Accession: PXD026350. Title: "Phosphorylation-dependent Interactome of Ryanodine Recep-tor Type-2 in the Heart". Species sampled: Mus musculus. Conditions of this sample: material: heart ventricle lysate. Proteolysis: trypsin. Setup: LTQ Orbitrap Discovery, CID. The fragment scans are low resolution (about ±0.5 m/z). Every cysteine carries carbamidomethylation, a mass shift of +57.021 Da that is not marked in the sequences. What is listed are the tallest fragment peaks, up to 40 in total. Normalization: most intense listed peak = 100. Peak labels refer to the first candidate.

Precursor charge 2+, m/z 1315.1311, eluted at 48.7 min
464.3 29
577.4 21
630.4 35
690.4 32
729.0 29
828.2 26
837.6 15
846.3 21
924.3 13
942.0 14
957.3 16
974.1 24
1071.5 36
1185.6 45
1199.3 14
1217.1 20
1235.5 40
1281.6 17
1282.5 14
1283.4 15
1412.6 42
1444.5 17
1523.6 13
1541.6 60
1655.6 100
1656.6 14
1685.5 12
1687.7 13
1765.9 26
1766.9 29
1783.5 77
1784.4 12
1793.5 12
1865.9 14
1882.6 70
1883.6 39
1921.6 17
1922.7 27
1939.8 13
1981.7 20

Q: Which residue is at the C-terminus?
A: The residue is lysine (K).

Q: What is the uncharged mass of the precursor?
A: Multiplying (m/z − 1.00728) by 2 gives a neutral mass of 2628.248 Da.

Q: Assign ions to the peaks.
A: 464.3 y4, 577.4 y5, 690.4 y6, 837.6 y7, 924.3 y8, 1071.5 y9, 1185.6 y10, 1412.6 y12, 1541.6 y13, 1655.6 y14, 1783.5 y15, 1882.6 y16, 942.0 y16++, 1981.7 y17, 846.3 b7, 974.1 b8, 1444.5 b12, 1939.8 b16, 1281.6 y11-H2O, 1523.6 y13-H2O, 1865.9 y16-NH3, 729.0 b6-H2O, 957.3 b8-NH3, 1199.3 b10-H2O, 1687.7 b14-H2O, 1921.6 b16-H2O, 1922.7 b16-NH3, 828.2 b7-H2O or y14++, 1282.5 y11-H2O isotope, 1656.6 y14 isotope, 1784.4 y15 isotope, 1883.6 y16 isotope

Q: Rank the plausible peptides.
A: EEQNFVVQNEINNM[Oxidation]SFLITDTK
Match confidence: confident